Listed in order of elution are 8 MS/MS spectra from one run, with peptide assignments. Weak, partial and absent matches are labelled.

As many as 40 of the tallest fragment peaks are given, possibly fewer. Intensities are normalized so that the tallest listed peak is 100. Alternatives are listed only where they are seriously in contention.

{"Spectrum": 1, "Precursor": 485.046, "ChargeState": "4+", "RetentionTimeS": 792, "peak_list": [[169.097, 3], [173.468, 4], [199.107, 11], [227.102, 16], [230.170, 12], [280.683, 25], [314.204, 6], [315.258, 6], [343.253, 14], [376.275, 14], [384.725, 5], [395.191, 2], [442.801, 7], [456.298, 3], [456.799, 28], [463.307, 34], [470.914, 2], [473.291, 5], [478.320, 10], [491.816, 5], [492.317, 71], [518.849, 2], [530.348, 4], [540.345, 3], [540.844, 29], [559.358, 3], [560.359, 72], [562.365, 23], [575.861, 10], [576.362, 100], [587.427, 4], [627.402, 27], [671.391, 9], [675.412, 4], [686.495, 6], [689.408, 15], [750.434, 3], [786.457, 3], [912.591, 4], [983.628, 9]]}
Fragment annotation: y1 +K[TMT6plex] at 376.275, y2 +S at 463.307, y3 +P at 560.359, y3^2 at 280.683, y4 +E at 689.408, y5 +P at 786.457, b1 +[TMT6plex]-K[TMT6plex] at 587.427, b2 +V at 686.495, b4 +PE at 912.591, b4^2 at 456.799, b5 +A at 983.628, b5^2 at 492.317, b6^2 +P at 540.844, b7^2 +A at 576.362, y4-H2O at 671.391, y5-H2O^2 at 384.725, AP internal at 169.097, PE-CO internal at 199.107, PE internal at 227.102, PEAP internal at 395.191, intact tag at 230.170
Peptide: [TMT6plex]-K[TMT6plex]VPEAPAPEPSK[TMT6plex] [0.99]

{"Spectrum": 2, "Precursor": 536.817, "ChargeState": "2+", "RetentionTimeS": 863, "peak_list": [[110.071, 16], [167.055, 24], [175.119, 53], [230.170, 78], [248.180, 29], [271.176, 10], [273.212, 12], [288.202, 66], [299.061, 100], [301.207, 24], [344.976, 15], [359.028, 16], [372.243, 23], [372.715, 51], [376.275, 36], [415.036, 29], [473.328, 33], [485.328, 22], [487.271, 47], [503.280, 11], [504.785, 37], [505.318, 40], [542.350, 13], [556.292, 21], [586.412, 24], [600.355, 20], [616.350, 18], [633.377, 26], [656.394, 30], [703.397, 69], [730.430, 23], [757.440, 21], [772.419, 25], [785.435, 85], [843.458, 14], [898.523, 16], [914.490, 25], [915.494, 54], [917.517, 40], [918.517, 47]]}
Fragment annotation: y1 +R at 175.119, y2 +L at 288.202, b1 +[TMT6plex]-A at 301.207, b2 +A at 372.243, b3 +I at 485.328, b4 +G at 542.350, b5 +N at 656.394, b6 +E at 785.435, b7 +L at 898.523, y2-NH3 at 271.176, a1 at 273.212, a6 at 757.440, intact tag at 230.170
Peptide: [TMT6plex]-AAIGNELR [0.99]

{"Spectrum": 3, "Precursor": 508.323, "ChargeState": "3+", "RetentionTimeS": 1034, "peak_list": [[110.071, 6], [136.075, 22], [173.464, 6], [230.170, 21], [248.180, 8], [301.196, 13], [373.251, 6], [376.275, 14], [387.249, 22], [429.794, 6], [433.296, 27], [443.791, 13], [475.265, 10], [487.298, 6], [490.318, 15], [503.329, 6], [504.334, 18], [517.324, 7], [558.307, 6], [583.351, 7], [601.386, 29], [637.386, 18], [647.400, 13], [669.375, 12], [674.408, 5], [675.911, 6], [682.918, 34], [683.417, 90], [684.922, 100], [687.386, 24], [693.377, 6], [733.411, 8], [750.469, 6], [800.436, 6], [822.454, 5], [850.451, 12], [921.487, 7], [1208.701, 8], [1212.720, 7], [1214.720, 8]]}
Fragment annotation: y1 +K[TMT6plex] at 376.275, y2 +G at 433.296, y3 +G at 490.318, y4 +F at 637.386, y5 +I at 750.469, b3^2 +[TMT6plex]-GK[TMT6plex]E at 387.249, b4^2 +I at 443.791, b5^2 +F at 517.324, intact tag at 230.170
Peptide: [TMT6plex]-GK[TMT6plex]EIFGGK[TMT6plex] [0.99]

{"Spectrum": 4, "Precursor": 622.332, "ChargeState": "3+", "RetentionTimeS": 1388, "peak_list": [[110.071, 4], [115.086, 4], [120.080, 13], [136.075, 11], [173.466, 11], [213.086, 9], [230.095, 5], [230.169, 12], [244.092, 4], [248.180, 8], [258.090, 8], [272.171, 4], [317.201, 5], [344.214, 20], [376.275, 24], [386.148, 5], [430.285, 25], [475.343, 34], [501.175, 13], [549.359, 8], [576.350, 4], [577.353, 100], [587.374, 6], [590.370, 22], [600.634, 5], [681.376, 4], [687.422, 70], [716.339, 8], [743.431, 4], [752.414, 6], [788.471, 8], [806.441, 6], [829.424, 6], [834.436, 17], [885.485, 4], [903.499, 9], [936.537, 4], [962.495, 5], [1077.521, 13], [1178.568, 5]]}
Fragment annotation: y1 +K[TMT6plex] at 376.275, y2 +V at 475.343, y3 +D at 590.370, y4 +P at 687.422, y4^2 at 344.214, y5 +T at 788.471, y6 +D at 903.499, b1 +[TMT6plex]-S at 317.201, b2 +I at 430.285, b3 +F at 577.353, b5 +PC[Carbamidomethyl] at 834.436, b6 +Q at 962.495, b7 +D at 1077.521, b8 +T at 1178.568, y6-H2O at 885.485, a3 at 549.359, a5 at 806.441, PD internal at 213.086, PC[Carbamidomethyl]-CO internal at 230.095, QD internal at 244.092, PC[Carbamidomethyl] internal at 258.090, PC[Carbamidomethyl]Q internal at 386.148, PC[Carbamidomethyl]QD internal at 501.175, F immonium at 120.080, intact tag at 230.169
Peptide: [TMT6plex]-SIFPC[Carbamidomethyl]QDTPDVK[TMT6plex] [0.99]

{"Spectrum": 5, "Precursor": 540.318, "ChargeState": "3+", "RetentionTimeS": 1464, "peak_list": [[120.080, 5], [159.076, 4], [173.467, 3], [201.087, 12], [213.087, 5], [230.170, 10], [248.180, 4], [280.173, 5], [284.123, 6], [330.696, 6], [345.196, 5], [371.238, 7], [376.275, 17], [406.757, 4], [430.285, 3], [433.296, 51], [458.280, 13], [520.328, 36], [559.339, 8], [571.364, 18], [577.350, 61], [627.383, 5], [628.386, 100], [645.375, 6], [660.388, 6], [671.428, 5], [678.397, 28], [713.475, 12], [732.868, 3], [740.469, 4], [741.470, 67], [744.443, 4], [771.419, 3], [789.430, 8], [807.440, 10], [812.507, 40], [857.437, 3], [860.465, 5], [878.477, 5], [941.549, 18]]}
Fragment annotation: y1 +K[TMT6plex] at 376.275, y2 +G at 433.296, y3 +S at 520.328, y4 +G at 577.350, y5 +T at 678.397, y6 +E at 807.440, y7 +A at 878.477, b1 +[TMT6plex]-D at 345.196, b2 +L at 458.280, b3 +I at 571.364, b4 +G at 628.386, b5 +I at 741.470, b6 +A at 812.507, b7 +E at 941.549, y4-H2O at 559.339, y4-H2O^2 at 280.173, y5-H2O at 660.388, y5-H2O^2 at 330.696, y6-H2O at 789.430, y7-H2O at 860.465, a2 at 430.285, a5 at 713.475, TG internal at 159.076, AE internal at 201.087, intact tag at 230.170
Peptide: [TMT6plex]-DLIGIAETGSGK[TMT6plex] [0.99]

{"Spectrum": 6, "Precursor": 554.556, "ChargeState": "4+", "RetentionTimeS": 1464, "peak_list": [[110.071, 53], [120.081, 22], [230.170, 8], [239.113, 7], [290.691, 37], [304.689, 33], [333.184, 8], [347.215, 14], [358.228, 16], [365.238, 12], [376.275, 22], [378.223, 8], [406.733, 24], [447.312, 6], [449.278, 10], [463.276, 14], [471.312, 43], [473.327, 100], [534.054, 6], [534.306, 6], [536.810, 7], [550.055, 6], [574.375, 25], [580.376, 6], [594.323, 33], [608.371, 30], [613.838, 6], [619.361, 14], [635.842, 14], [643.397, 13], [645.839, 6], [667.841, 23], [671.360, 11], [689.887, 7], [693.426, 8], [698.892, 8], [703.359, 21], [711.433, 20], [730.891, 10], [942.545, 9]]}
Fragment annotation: y1 +K[TMT6plex] at 376.275, y2 +P at 473.327, y3 +T at 574.375, y4 +H at 711.433, y9^2 at 645.839, y11^2 +GL at 730.891, b1 +[TMT6plex]-Q at 358.228, b2 +L at 471.312, b3 +H at 608.371, b3^2 at 304.689, b4^2 +F at 378.223, b5^2 +G at 406.733, b6^2 +L at 463.276, b7^2 +F at 536.810, b8^2 +D at 594.323, b9^2 +M[Oxidation] at 667.841, b10^2 +A at 703.359, y4-H2O at 693.426, y4-H2O^2 at 347.215, y9-CH4SO^2 at 613.838, y11-CH4SO^2 at 698.892, a3 at 580.376, precursor-H2O^4 at 550.055, HT internal at 239.113, H immonium at 110.071, F immonium at 120.081, intact tag at 230.170
Peptide: [TMT6plex]-QLHFGLFDM[Oxidation]AVHTPK[TMT6plex] [0.99]

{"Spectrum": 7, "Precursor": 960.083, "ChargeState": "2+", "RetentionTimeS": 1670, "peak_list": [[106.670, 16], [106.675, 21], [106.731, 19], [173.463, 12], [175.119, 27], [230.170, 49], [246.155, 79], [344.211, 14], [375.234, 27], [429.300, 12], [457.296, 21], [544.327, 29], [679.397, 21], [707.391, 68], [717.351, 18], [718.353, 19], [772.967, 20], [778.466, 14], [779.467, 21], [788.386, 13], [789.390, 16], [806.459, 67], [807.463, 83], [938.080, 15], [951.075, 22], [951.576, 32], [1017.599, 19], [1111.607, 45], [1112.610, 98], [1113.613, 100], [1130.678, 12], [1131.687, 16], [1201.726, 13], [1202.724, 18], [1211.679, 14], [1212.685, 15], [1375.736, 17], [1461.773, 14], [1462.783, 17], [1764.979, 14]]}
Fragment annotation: y1 +R at 175.119, y3 +LS at 375.234, b10^2 at 772.967, precursor-H2O^2 at 951.075, precursor-NH3^2 at 951.576, intact tag at 230.170
Peptide: [TMT6plex]-IK[TMT6plex]EVVTLTSDLSR [0.60]
Looks chimeric with: [TMT6plex]-GGLSYVPLIAPATSDAR (2+), giving y2 at 246.155, b2 at 344.211, b3 at 457.296, b4 at 544.327, b5 at 707.391, y7 at 717.351, y8 at 788.386, b6 at 806.459, y11 at 1111.607

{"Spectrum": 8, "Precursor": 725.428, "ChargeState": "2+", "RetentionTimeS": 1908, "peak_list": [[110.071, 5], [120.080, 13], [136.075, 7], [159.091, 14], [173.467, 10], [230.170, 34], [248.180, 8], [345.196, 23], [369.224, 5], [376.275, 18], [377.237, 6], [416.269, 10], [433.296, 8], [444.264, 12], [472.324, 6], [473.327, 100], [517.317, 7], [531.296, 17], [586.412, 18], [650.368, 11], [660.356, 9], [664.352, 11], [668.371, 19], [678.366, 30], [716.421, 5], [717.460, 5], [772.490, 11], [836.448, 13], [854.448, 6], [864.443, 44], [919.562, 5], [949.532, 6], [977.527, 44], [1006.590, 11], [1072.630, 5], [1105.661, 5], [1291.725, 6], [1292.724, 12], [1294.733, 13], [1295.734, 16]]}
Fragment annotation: y1 +K[TMT6plex] at 376.275, y2 +P at 473.327, y3 +L at 586.412, y4 +W at 772.490, y5 +F at 919.562, y6 +S at 1006.590, y7 +V at 1105.661, b1 +[TMT6plex]-D at 345.196, b2 +V at 444.264, b3 +S at 531.296, b4 +F at 678.366, b5 +W at 864.443, b6 +L at 977.527, b4-H2O at 660.356, a2 at 416.269, a4 at 650.368, a5 at 836.448, a6 at 949.532, precursor-H2O^2 at 716.421, F immonium at 120.080, W immonium at 159.091, intact tag at 230.170
Peptide: [TMT6plex]-DVSFWLPK[TMT6plex] [0.99]

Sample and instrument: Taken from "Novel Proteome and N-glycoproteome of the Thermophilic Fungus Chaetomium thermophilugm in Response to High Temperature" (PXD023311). Source species: Thermochaetoides thermophila. Conditions of this sample: strain: CGMCC 3.17990; material: mycelium; medium: CCM medium; time: 3 days growth; temperature: 30, 50 and 55 °C mixed in one TMT set; fraction: 1. Protein digestion was performed with trypsin. Instrument: Q Exactive Plus; fragmentation: HCD.